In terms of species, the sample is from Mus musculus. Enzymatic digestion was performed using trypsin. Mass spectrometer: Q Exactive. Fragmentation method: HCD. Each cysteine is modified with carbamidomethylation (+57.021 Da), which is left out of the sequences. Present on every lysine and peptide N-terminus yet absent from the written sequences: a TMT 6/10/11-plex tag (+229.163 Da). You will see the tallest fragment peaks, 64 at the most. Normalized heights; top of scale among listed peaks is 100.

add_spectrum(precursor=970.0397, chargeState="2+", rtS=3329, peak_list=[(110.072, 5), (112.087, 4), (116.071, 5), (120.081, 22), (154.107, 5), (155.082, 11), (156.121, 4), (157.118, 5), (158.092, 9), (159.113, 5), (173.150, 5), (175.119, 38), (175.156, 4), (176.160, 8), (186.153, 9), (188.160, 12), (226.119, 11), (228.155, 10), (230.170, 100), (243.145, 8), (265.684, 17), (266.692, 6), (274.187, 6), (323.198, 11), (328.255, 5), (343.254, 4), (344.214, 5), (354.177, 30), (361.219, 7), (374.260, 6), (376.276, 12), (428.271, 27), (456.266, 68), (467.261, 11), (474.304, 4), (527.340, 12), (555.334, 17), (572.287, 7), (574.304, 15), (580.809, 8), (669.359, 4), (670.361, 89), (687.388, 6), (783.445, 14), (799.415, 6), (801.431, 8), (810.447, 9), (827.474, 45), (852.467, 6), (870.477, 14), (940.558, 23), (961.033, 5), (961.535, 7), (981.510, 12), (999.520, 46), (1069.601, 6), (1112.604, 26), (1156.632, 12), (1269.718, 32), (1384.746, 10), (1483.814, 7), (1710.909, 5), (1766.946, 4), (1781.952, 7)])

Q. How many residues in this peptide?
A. Peptide length = 16 residues.

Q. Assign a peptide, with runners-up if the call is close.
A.
* PEVDLSEIPGAQISVR 99%

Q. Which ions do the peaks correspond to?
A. 112.09 (immonium R-NH3), 155.08 (PG internal), 158.09 (y1-NH3), 175.12 (y1), 226.12 (PGA internal), 230.17 (cleaved tag), 274.19 (y2), 354.18 (PGAQ internal), 361.22 (y3), 428.27 (a2), 456.27 (b2), 467.26 (PGAQI internal), 474.30 (y4), 527.34 (a3), 555.33 (b3), 670.36 (b4), 783.45 (b5), 810.45 (y8-NH3), 827.47 (y8), 852.47 (b6-H2O), 870.48 (b6), 940.56 (y9), 961.03 (precursor-H2O 2+), 961.54 (precursor-H2O 2+ isotope), 981.51 (b7-H2O), 999.52 (b7), 1069.60 (y10), 1112.60 (b8), 1156.63 (y11), 1269.72 (y12), 1384.75 (y13), 1483.81 (y14)

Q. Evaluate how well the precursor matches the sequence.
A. We calculate m/z 970.0385, so the error is +1.2 ppm.

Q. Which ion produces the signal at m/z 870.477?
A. Ion: b6. m/z: 870.477. Corresponds to the first 6 residues (PEVDLS), charge 1+.

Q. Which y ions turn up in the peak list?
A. y1, y2, y3, y4, y8, y9, y10, y11, y12, y13 and y14.

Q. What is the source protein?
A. Titin (Ttn, A2ASS6), residues 29350 to 29365.